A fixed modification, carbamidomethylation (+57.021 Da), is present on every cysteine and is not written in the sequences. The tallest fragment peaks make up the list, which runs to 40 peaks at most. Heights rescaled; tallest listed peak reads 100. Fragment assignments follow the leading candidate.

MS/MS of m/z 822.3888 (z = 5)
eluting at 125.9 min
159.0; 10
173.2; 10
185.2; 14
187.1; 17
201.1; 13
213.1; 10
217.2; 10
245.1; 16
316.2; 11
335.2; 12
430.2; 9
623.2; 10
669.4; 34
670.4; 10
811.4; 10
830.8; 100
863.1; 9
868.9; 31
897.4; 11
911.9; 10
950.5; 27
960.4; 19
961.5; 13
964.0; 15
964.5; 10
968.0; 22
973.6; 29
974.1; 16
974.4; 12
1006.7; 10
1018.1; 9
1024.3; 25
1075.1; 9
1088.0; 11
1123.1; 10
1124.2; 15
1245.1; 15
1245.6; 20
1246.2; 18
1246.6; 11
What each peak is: 159.0 (a2) | 187.1 (b2) | 335.2 (y6 2+) | 430.2 (b5) | 669.4 (y6) | 670.4 (y6 isotope) | 830.8 (y22 3+) | 897.4 (y8) | 960.4 (b11-H2O) | 961.5 (b11-H2O isotope) | 968.0 (b20 2+) | 973.6 (y26 3+) | 1006.7 (y27 3+) | 1088.0 (y19 2+) | 1123.1 (y20 2+) | 1245.1 (y22 2+)
Candidate sequences:
- VSN(deam)GAGSMSVSLVADENPFAQGALRSEDCFILDHGRDGK [35%]
- something unlisted [65%]
Observed mass: 4106.908 Da

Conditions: Sample origin: Mus musculus. Proteins were cut into peptides with trypsin. Fragments were measured at unit resolution, so match them within 0.5 m/z.